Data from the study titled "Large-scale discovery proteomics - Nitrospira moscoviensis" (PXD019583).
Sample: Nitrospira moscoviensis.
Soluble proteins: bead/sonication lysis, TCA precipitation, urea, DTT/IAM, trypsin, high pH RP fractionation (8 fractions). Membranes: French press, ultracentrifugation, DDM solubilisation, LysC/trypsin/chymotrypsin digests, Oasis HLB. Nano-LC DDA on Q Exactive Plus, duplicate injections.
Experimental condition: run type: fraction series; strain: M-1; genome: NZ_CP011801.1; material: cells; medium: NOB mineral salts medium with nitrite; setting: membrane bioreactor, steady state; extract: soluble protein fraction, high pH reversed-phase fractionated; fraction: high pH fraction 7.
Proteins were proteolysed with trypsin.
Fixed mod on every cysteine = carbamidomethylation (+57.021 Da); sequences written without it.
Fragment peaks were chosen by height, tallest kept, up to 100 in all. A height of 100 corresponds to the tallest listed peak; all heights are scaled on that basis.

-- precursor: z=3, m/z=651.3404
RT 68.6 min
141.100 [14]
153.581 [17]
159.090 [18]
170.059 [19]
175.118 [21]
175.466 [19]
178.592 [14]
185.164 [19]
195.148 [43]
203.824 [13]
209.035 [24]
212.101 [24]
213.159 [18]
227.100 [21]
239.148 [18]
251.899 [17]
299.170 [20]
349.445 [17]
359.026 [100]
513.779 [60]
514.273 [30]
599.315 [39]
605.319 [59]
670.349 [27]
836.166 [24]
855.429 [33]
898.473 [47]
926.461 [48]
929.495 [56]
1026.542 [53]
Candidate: VRVEDAQGAPPNIPFWR - 90%
Calculated monoisotopic mass: 1951.0064 Da | Error: -3.6 ppm | Share of listed intensity explained: 54% | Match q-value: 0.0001 | Protein match: Putative ATP-dependent DNA helicase Lhr (NITMOv2_1042, A0A0K2G950) | Protein positions: 555-571
Fragment ions: 513.779 (y8^2+); 605.319 (y4); 929.495 (y7); 1026.542 (y8); 926.461 (b9); 898.473 (a9); 599.315 (b5); 855.429 (b8); 670.349 (b6); 212.101 (int PN); 175.118 (y1); 159.090 (Imm-W); 239.148 (b2-NH3)